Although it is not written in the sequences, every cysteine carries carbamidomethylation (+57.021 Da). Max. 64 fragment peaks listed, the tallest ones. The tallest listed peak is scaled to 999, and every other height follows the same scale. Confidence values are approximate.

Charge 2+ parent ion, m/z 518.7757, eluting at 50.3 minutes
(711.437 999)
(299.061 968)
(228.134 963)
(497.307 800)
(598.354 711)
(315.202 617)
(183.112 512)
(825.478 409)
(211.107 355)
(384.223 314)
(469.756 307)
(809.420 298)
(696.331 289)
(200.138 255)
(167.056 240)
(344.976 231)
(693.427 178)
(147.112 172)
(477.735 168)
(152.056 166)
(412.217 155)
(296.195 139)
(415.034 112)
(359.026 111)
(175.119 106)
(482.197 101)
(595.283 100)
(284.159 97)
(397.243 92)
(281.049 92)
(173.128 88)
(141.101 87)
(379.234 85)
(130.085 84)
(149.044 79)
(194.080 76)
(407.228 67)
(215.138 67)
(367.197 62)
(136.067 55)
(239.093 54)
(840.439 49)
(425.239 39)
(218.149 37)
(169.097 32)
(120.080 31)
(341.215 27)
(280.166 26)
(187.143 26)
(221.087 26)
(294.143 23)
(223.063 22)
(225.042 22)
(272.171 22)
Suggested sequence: LNLTLS[Phospho]PAK - 99%
Molecular formula: C43H78N11O16P
Error: +0.3 ppm
Protein's organism: Homo sapiens
Measured neutral mass: 1035.537 Da
Residues whose order the peaks leave open: L1-N2
Fragment annotation: y1-NH3 (130.085), int. PA-CO (141.101), y1 (147.112), int. PA (169.097), int. LT-CO (187.143), a2 (200.138), b2-NH3 (211.107), int. LT (215.138), y2 (218.149), b2 (228.134), y3 (315.202), b3 (341.215), y4-H3PO4 (384.223), b4-NH3 (425.239), y4 (482.197), y5-H3PO4 (497.307), y5 (595.283), y6-H3PO4 (598.354), y6 (696.331), y7-H3PO4 (711.437), y7 (809.420), y8-H3PO4 (825.478)

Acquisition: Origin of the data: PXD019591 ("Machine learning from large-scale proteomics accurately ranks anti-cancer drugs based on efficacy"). The sample comes from Homo sapiens. Conditions of this sample: material: cancer cell line. The digestion used trypsin. The peptides were measured on Q Exactive Plus.